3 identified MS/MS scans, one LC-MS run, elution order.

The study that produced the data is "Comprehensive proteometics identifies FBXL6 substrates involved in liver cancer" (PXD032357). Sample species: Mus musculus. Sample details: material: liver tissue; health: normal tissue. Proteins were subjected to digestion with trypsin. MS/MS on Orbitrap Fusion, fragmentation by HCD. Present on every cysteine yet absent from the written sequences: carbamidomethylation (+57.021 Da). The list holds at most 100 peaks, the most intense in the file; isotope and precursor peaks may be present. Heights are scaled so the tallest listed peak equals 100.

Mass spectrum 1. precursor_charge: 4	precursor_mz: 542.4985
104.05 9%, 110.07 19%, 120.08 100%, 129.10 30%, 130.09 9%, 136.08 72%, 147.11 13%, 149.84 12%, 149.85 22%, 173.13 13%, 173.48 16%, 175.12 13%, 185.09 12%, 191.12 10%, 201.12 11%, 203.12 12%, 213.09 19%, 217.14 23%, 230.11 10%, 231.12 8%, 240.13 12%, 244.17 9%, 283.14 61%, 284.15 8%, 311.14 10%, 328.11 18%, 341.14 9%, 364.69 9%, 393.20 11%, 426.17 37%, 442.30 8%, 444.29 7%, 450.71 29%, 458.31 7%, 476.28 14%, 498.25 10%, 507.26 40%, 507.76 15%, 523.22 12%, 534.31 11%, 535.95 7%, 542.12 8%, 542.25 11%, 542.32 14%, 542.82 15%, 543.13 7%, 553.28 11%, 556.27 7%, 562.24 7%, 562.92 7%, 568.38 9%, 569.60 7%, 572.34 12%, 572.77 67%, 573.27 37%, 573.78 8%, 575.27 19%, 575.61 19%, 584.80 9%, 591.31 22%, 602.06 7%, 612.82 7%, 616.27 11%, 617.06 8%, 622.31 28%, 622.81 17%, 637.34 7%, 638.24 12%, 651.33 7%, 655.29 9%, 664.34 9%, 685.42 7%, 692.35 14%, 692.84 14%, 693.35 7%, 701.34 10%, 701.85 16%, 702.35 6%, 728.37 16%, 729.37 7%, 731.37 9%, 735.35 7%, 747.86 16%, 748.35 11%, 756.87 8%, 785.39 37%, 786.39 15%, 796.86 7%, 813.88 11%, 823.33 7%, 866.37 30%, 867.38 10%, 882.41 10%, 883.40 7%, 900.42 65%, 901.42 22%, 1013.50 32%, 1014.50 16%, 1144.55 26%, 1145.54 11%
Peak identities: 104.05 (imm(M)) | 110.07 (imm(H)) | 120.08 (imm(F)) | 129.10 (y1-H2O+) | 130.09 (y1-NH3+) | 136.08 (imm(Y)) | 147.11 (y1+) | 173.13 (TV-CO internal) | 185.09 (DP-CO internal) | 201.12 (TV internal) | 203.12 (VM-CO internal) | 213.09 (DP internal) | 231.12 (VM internal) | 283.14 (a2+) | 284.15 (a2+ isotope) | 311.14 (b2+) | 328.11 (DPD internal) | 341.14 (PDQ internal) | 364.69 (y5++) | 393.20 (y6++) | 426.17 (b3+) | 450.71 (y7++) | 476.28 (y3+) | 498.25 (y8-H2O++) | 507.26 (y8++) | 507.76 (y8++ isotope) | 523.22 (b4+) | 572.77 (y9++) | 573.27 (y9++ isotope) | 573.78 (y9++ 2nd isotope) | 591.31 (y4+) | 622.31 (y10++) | 622.81 (y10++ isotope) | 638.24 (b5+) | 692.35 (y12-H2O++) | 692.84 (y12-H2O++ isotope) | 693.35 (y12-H2O++ 2nd isotope) | 701.34 (y12++) | 728.37 (y5+) | 729.37 (y5+ isotope) | 756.87 (y13-NH3++) | 785.39 (y6+) | 786.39 (y6+ isotope) | 813.88 (y14-H2O++) | 823.33 (b7+) | 882.41 (y7-H2O+) | 883.40 (y7-H2O+ isotope) | 900.42 (y7+) | 901.42 (y7+ isotope) | 1013.50 (y8+) | 1014.50 (y8+ isotope) | 1144.55 (y9+) | 1145.54 (y9+ isotope)
Rank 1: FYDPDQGTVMIDGHDSK(gg)K 0.99
Explained intensity: 69%
Cleavages seen: 15 of 17
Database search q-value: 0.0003

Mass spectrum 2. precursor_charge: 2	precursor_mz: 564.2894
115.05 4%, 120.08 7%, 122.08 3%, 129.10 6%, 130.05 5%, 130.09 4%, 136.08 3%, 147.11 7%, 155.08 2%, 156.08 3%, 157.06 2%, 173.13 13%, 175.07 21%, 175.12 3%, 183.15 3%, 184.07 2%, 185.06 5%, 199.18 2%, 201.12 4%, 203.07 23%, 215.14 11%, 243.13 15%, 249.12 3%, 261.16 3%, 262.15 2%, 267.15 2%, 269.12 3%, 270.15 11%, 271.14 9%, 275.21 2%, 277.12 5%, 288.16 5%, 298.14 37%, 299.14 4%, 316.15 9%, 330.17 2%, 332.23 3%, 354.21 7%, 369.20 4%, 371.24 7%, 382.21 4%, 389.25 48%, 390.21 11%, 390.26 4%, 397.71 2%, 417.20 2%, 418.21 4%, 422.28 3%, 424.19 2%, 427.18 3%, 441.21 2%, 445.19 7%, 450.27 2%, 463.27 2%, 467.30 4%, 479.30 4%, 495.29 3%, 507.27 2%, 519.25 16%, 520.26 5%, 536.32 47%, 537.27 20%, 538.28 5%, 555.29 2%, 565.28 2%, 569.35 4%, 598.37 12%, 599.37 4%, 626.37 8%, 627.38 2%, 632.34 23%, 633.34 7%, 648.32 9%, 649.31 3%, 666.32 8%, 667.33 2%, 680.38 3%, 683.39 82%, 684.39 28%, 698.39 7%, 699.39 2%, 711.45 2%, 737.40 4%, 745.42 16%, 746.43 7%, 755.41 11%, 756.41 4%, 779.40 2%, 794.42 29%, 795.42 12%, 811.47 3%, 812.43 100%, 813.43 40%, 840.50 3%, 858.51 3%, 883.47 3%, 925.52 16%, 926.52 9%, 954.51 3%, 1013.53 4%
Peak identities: 120.08 (imm(F)) | 129.10 (y1-H2O+) | 130.09 (y1-NH3+) | 147.11 (y1+) | 173.13 (SI-CO internal) | 175.07 (a2+) | 185.06 (b2-H2O+) | 201.12 (SI internal) | 203.07 (b2+) | 215.14 (IE-CO internal) | 243.13 (IE internal) | 249.12 (EF-CO internal) | 277.12 (EF internal) | 288.16 (a3+) | 298.14 (b3-H2O+) | 299.14 (b3-H2O+ isotope) | 316.15 (b3+) | 330.17 (SIE internal) | 371.24 (y2-H2O+) | 389.25 (y2+) | 390.21 (FK(gg) internal) | 390.26 (y2+ isotope) | 397.71 (y5-H2O++) | 417.20 (a4+) | 424.19 (EFF internal) | 427.18 (b4-H2O+) | 445.19 (b4+) | 536.32 (y3+) | 537.27 (IEFF internal) | 666.32 (EFFK(gg) internal) | 667.33 (EFFK(gg) internal isotope) | 683.39 (y4+) | 684.39 (y4+ isotope) | 794.42 (y5-H2O+) | 795.42 (y5-H2O+ isotope) | 812.43 (y5+) | 813.43 (y5+ isotope) | 925.52 (y6+) | 926.52 (y6+ isotope)
Rank 1: DSIEFFK(gg)K 0.99
Explained intensity: 70%
Cleavages seen: 6 of 7
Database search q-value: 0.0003

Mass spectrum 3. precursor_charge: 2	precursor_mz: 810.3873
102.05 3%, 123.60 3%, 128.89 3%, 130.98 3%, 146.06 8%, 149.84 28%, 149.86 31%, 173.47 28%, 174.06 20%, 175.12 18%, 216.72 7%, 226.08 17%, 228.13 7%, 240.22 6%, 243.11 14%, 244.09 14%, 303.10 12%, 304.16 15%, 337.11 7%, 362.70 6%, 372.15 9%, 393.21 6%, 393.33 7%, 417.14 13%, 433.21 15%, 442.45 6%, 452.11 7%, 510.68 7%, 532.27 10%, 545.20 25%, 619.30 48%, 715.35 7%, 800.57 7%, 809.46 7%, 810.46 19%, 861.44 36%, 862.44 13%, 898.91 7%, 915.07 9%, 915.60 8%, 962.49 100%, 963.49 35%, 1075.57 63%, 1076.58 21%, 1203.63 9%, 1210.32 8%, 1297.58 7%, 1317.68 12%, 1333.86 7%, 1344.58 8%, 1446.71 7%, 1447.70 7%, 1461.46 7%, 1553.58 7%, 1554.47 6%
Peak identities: 102.05 (imm(E)) | 146.06 (a1+) | 174.06 (b1+) | 175.12 (y1+) | 226.08 (EN-H2O internal) | 243.11 (NQ internal) | 244.09 (EN internal) | 303.10 (b2+) | 304.16 (y2+) | 372.15 (ENQ internal) | 417.14 (b3+) | 433.21 (y3+) | 532.27 (y4+) | 545.20 (b4+) | 619.30 (y5+) | 715.35 (y11-NH3++) | 861.44 (y6+) | 862.44 (y6+ isotope) | 962.49 (y7+) | 963.49 (y7+ isotope) | 1075.57 (y8+) | 1076.58 (y8+ isotope) | 1203.63 (y9+) | 1317.68 (y10+) | 1446.71 (y11+)
Rank 1: (ac)-MENQLTK(gg)SVEER 0.99
Explained intensity: 67%
Cleavages seen: 11 of 11
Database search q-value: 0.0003